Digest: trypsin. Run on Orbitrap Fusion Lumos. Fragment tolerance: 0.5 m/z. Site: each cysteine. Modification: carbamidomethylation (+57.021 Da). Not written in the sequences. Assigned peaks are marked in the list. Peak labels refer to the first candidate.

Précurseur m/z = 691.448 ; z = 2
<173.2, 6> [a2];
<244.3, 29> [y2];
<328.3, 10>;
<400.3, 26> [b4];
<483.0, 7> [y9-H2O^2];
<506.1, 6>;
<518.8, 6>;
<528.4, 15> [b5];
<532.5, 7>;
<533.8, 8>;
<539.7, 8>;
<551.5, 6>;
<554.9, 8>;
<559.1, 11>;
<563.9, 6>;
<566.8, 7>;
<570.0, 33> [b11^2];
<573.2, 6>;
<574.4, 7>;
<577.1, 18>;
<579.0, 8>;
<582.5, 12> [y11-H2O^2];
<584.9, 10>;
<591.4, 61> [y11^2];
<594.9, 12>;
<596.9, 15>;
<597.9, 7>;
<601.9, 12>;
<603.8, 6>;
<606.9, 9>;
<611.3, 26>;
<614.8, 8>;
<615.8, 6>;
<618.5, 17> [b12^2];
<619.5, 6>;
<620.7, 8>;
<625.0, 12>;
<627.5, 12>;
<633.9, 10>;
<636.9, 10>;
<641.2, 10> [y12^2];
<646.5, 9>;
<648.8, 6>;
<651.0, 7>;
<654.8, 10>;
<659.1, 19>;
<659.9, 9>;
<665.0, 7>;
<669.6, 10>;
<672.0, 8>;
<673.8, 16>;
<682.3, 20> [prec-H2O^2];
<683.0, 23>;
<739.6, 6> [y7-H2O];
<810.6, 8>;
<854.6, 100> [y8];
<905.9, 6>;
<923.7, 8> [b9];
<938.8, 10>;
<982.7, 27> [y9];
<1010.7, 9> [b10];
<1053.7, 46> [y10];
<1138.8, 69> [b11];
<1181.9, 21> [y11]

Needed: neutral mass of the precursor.
Applying (m/z − 1.00728) × 2 yields 1380.881 Da.

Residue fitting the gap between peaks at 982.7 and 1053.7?
The gap comes to 71.0. The residue that fits is alanine (A), residue mass 71.0.

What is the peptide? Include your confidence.
TVKAKPVKASKPK (0.99)

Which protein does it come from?
Histone H1.0 (H1-0, A0A6J0T411), residues 160 to 172.

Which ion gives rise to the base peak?
The m/z 854.6 peak is y8, meaning the last 8 residues (PVKASKPK), charge 1+.

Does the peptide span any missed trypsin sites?
2 in total, after K3 and K8.

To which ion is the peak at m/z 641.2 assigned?
m/z 641.2 is identified as y12^2, representing the last 12 residues (VKAKPVKASKPK), charge 2+.